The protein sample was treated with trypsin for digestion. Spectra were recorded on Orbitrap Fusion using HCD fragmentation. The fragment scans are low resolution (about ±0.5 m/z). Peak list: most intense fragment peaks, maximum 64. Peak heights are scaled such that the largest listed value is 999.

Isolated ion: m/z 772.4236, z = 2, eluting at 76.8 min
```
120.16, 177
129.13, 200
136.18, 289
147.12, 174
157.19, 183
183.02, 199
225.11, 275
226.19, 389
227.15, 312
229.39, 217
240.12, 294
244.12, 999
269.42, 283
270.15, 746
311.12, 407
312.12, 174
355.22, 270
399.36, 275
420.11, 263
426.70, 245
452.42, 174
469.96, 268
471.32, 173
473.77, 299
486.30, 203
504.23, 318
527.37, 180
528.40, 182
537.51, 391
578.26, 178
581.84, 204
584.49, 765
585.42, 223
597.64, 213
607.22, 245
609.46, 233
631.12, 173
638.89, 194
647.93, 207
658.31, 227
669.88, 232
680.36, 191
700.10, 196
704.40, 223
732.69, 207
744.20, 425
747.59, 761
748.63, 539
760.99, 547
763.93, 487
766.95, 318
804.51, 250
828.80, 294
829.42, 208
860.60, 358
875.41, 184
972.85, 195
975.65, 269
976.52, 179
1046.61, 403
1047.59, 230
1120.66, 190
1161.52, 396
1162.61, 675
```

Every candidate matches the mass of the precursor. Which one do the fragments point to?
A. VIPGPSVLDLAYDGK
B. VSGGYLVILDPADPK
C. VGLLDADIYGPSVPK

It is C, VGLLDADIYGPSVPK.

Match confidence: 0.99
Ions assigned:
129.13: a2 or y1-H2O
136.18: imm(Y)
147.12: y1
157.19: b2
226.19: y2-H2O
244.12: y2
270.15: b3
355.22: a4
527.37: y5
584.49: y6
585.42: y6 13C
747.59: y7
860.60: y8
975.65: y9
976.52: y9 13C
1046.61: y10
1047.59: y10 13C
1161.52: y11